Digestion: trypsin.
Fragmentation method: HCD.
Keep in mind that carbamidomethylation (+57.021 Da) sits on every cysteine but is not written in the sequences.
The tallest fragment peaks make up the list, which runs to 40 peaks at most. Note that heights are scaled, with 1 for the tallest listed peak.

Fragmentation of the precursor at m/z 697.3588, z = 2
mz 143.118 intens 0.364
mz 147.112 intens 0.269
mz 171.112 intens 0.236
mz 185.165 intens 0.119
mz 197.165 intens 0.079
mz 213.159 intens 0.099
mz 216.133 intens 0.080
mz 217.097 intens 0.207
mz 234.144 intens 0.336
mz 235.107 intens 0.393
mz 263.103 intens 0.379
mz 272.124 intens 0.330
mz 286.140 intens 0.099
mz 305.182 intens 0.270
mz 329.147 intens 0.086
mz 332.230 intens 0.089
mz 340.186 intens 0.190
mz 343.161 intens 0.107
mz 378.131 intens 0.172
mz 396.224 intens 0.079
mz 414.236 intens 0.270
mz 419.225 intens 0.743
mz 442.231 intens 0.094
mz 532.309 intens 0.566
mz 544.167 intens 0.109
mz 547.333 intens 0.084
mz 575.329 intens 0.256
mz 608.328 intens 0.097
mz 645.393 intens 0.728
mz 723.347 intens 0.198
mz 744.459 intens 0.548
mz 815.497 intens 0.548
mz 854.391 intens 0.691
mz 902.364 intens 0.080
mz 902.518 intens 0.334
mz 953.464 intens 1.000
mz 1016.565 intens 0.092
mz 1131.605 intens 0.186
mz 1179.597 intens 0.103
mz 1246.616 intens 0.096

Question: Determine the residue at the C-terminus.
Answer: Lysine (K)

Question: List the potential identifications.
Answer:
  FDDNSAVLINASK | 90%

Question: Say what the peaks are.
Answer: 143.118 [int. AV-CO], 147.112 [y1], 171.112 [int. AV], 185.165 [int. VL-CO], 213.159 [int. VL], 216.133 [y2-H2O], 234.144 [y2], 235.107 [a2], 263.103 [b2], 305.182 [y3], 378.131 [b3], 419.225 [y4], 532.309 [y5], 645.393 [y6], 744.459 [y7], 815.497 [y8], 902.518 [y9], 1016.565 [y10], 1131.605 [y11], 1246.616 [y12]

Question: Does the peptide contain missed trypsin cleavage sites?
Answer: None present.

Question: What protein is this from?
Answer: Large ribosomal subunit protein uL14 (rplN, Q6MJ24, Bdellovibrio bacteriovorus), residues 79 to 91.

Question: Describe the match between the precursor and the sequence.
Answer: Theoretical m/z = 697.3515, thus error = +10.4 ppm.